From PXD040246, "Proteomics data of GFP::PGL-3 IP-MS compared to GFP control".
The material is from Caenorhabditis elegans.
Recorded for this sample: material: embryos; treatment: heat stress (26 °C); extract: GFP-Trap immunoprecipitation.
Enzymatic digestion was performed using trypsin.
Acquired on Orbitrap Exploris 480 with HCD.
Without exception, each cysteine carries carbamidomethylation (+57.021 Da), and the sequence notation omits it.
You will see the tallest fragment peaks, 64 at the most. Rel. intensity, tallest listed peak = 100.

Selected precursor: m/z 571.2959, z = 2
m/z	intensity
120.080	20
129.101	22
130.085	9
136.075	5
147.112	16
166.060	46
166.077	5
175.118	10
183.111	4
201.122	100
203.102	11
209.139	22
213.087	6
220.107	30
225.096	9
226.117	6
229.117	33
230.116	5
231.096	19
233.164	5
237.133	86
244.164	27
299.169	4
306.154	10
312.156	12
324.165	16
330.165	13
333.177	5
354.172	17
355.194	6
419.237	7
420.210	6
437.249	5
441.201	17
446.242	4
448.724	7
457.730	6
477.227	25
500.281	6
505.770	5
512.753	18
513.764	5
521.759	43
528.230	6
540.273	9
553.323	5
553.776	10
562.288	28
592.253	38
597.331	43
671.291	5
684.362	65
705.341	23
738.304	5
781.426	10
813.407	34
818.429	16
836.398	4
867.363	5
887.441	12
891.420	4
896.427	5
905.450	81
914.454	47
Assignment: VHSIIN[Deamidated]GSGEK
Certainty: near certain, 99%
Runners-up: none in contention
Calculated mass: 1140.5775 Da
Precursor mass error: -0.2 ppm
Bonds covered: 9 of 10
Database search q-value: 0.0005
From protein: TRansport of membrane to Cell Surface (trcs-2, Q22047)
Species: Caenorhabditis elegans
Residues whose order the peaks leave open: G9-E10
Matched peaks:
129.101 → y1-H2O
130.085 → y1-NH3
147.112 → y1
209.139 → a2
237.133 → b2
306.154 → b3-H2O
324.165 → b3
333.177 → y3
419.237 → b4-H2O
420.210 → y4
437.249 → b4
477.227 → y5
512.753 → y10-H2O++
521.759 → y10++
562.288 → prec-H2O++
592.253 → y6
705.341 → y7
887.441 → y9-H2O
905.450 → y9